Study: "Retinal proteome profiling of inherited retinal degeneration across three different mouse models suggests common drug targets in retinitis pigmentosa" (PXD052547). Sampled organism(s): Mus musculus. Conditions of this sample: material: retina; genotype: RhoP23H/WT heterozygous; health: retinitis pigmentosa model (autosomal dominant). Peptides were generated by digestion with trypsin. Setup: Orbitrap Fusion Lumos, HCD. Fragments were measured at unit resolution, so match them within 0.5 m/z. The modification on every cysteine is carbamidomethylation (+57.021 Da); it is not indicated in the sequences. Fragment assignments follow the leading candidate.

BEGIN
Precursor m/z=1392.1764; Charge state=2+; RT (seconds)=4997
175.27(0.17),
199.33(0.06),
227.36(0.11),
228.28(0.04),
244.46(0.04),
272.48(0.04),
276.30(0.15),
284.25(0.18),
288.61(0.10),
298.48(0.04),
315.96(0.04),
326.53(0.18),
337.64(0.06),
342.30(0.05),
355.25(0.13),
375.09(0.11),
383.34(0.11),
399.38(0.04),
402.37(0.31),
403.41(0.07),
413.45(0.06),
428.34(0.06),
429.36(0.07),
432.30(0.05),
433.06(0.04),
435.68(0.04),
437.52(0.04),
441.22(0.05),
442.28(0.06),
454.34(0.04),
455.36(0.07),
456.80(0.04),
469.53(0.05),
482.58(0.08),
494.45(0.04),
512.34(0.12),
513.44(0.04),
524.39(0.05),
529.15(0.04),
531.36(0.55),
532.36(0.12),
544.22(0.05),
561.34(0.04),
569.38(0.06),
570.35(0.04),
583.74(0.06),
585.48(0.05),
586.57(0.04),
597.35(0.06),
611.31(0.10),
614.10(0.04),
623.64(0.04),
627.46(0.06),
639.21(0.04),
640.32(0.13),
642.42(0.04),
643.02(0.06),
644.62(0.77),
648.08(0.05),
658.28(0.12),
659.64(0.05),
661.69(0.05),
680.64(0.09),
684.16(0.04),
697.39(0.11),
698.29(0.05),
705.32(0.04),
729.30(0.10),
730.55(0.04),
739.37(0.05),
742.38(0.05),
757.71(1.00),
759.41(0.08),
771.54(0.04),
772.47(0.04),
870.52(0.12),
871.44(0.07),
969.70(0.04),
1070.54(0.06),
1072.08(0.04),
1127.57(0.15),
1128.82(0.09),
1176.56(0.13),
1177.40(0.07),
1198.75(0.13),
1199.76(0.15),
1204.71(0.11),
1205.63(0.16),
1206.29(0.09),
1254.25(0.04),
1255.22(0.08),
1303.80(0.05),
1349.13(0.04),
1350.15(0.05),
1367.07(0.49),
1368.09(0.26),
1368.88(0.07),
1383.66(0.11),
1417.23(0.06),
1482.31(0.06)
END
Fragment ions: y1 (175.27) | y2 (288.61) | y3 (402.37) | y4 (531.36) | y5 (644.62) | y6 (757.71) | y7 (870.52) | y8 (969.70) | y10 (1127.57) | y11 (1198.75) | y13 (1367.07) | y13++ (684.16) | b2 (276.30) | b3 (375.09) | b4 (432.30) | b6 (658.28) | b12 (1303.80) | y5-NH3 (627.46) | b6-H2O (640.32) | b7-H2O (739.37) | a7 (729.30) | a11 (1204.71) | y3 13C (403.41) | y4 13C (532.36) | y7 13C (871.44) | y13 13C (1368.09)
Best hit: DCVGPEVEN(+0.98)ACANPAAGTVILLENLR (confidence 0.50) or DCVGPEVENACAN(+0.98)PAAGTVILLENLR (confidence 0.30) or DCVGPEVENACANPAAGTVILLENLR as its M+1 isotope (confidence 0.15)